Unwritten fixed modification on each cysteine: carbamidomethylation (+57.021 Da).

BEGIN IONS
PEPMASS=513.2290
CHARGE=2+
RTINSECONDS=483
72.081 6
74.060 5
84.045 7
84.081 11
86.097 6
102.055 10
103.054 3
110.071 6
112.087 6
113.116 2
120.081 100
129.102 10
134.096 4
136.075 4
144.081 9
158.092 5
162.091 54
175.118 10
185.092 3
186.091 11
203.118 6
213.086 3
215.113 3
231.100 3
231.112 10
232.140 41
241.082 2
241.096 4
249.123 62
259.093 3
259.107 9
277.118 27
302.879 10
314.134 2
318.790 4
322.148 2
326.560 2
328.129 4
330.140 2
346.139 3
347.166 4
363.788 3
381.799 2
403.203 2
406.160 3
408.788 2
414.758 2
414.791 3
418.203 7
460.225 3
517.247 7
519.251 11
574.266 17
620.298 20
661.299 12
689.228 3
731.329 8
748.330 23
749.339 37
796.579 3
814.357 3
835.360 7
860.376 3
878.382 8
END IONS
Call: no peptide assigned

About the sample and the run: This sample is of Mus musculus origin. Experimental condition: genotype: wild type; treatment: IgG control pull-down. Proteolytic enzyme: trypsin. Instrument: Q Exactive, HCD.